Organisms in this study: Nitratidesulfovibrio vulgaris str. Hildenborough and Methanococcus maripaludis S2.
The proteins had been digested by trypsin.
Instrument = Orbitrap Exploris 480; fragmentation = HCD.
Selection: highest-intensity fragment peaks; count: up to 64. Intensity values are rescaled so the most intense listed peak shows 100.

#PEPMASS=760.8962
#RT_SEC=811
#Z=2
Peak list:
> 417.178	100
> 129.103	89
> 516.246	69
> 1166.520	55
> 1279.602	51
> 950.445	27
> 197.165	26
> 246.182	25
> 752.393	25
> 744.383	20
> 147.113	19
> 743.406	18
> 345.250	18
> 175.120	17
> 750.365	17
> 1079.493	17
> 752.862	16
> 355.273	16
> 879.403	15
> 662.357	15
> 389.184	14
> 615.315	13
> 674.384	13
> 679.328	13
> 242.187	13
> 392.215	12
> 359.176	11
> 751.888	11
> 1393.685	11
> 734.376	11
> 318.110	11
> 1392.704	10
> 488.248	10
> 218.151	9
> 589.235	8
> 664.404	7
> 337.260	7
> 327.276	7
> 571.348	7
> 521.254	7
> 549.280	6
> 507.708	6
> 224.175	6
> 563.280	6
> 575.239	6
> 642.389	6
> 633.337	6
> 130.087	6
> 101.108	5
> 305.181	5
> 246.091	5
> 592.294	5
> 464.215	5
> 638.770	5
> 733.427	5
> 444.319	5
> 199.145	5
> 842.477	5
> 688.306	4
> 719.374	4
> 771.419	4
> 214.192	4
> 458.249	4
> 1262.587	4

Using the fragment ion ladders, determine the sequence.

A precursor at m/z 760.8962 with charge 2+ means a neutral mass of 1519.778 Da.

We read the y series from the C-terminus, starting from water plus a proton (19.018):
y1 147.113: +128.095 = K
y2 218.151: +71.038 = A
y3 305.181: +87.030 = S
y4 392.215: +87.034 = S
y5 521.254: +129.039 = E
y6 592.294: +71.040 = A
y7 679.328: +87.034 = S
y8 750.365: +71.037 = A
y9 879.403: +129.038 = E
y10 950.445: +71.042 = A
y11 1079.493: +129.048 = E
y12 1166.520: +87.027 = S
y13 1279.602: +113.082 = L/I
y14 1392.704: +113.102 = L/I
From the last y ion up to MH+: 128.08 = K

b ladder from the N-terminus, baseline proton = 1.007:
b2 242.187: +241.180 = possibly K + L/I (order not shown)
b3 355.273: +113.086 = L/I
b5 571.348: +216.075 = possibly C + L/I, or D + T, or E + S (order not shown)
b6 642.389: +71.041 = A
b7 771.419: +129.030 = E

Peptide matched to the spectrum: KIISEAEASAESSAK, computed mass 1519.773 Da. The steps do not tell L from I, so the letters chosen there are not shown by the ladders.

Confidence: 99%
Assigned peaks:
a1	101.11
y1-H2O	129.10
y1-NH3	130.09
y1	147.11
a2	214.19
y2	218.15
b2-H2O	224.18
b2	242.19
y3	305.18
a3	327.28
b3-H2O	337.26
b3	355.27
y4	392.22
y5	521.25
b5	571.35
y6	592.29
b6	642.39
y7	679.33
y8	750.37
parent-H2O(2+)	751.89
parent-NH3(2+)	752.39
b7	771.42
b8	842.48
y9	879.40
y10	950.45
y11	1079.49
y12	1166.52
y13-NH3	1262.59
y13	1279.60
y14	1392.70